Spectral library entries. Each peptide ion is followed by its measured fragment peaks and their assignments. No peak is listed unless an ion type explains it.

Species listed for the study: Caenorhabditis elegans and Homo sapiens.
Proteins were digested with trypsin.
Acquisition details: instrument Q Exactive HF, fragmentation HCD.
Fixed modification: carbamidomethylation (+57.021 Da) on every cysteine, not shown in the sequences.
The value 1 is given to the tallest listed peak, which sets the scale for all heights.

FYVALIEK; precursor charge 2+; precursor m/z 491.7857
<peaks>
120.081 / 1.00 imm(F)
86.097 / 0.95 imm(L/I)
136.076 / 0.76 imm(Y)
283.144 / 0.47 a2
72.081 / 0.27 imm(V)
147.113 / 0.21 y1
284.197 / 0.19 internal VAL
129.103 / 0.17 y1-H2O
215.139 / 0.16 internal IE-CO
672.430 / 0.15 y6
276.156 / 0.14 y2
84.081 / 0.14 imm(K-NH3)
171.113 / 0.13 internal VA
311.139 / 0.12 b2
130.087 / 0.11 y1-NH3
258.145 / 0.11 y2-H2O
143.118 / 0.10 internal VA-CO
389.239 / 0.10 y3
243.134 / 0.10 internal IE
573.361 / 0.09 y5
185.128 / 0.08 internal AL
502.326 / 0.06 y4
157.133 / 0.06 internal AL-CO
84.045 / 0.05 imm(E-H2O)
</peaks>
Estimated confidence: 99%

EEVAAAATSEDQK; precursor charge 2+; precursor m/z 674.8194
<peaks>
259.093 / 1.00 b2
340.150 / 0.60 b3-H2O
849.394 / 0.55 y8
991.472 / 0.42 y10
231.097 / 0.40 a2
411.187 / 0.40 b4-H2O
920.434 / 0.39 y9
778.357 / 0.37 y7
147.113 / 0.37 y1
707.322 / 0.33 y6
129.103 / 0.29 y1-H2O
358.161 / 0.28 b3
275.171 / 0.27 y2
241.082 / 0.27 b2-H2O
606.274 / 0.25 y5
371.193 / 0.24 internal EVAA
258.144 / 0.23 y2-NH3
390.198 / 0.20 y3
102.055 / 0.18 a1
143.081 / 0.15 internal AA
171.113 / 0.15 internal VA
482.224 / 0.14 b5-H2O
101.072 / 0.14 imm(Q)
257.161 / 0.13 y2-H2O
1090.531 / 0.13 y11
130.087 / 0.13 y1-NH3
519.239 / 0.12 y4
242.151 / 0.11 internal VAA
</peaks>
Estimated confidence: 99%

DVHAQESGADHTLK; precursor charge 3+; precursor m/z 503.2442
<peaks>
110.072 / 1.00 imm(H)
147.113 / 0.82 y1
129.103 / 0.56 y1-H2O
187.108 / 0.54 a2
130.087 / 0.50 y1-NH3
352.161 / 0.37 b3
551.260 / 0.27 b5
209.105 / 0.27 internal HA
423.200 / 0.26 b4
741.389 / 0.22 y7
260.197 / 0.20 y2
498.304 / 0.19 y4
200.104 / 0.15 internal AQ
680.300 / 0.14 b6
215.140 / 0.13 internal TL
334.149 / 0.13 b3-H2O
828.426 / 0.11 y8
613.337 / 0.11 y5
249.655 / 0.10 y4++
337.162 / 0.10 internal HAQ
431.878 / 0.10 y12+++
239.116 / 0.09 internal HT
</peaks>
Estimated confidence: 99%